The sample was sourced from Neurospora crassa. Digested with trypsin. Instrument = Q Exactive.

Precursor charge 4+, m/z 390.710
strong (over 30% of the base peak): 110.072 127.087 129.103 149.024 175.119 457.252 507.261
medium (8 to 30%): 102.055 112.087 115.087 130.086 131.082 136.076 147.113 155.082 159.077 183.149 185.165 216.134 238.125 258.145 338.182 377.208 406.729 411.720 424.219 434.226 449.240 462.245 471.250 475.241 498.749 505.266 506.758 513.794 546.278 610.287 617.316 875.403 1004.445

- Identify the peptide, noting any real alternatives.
  1. KVISKEEEAAHYR (confidence 99%)

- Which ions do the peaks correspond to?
  175.119 [y1], 338.182 [y2], 475.241 [y3], 238.125 [y3++], 546.278 [y4], 617.316 [y5], 875.403 [y7], 1004.445 [y8], 610.287 [y10++], 102.055 [imm. E], 110.072 [imm. H], 112.087 [imm. R-NH3], 136.076 [imm. Y]

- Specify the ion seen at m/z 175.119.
  Peak m/z 175.119 -> y1: the last residue (R), charge 1+.

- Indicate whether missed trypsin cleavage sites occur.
  No cut occurred after K1 and K5, so the count is 2.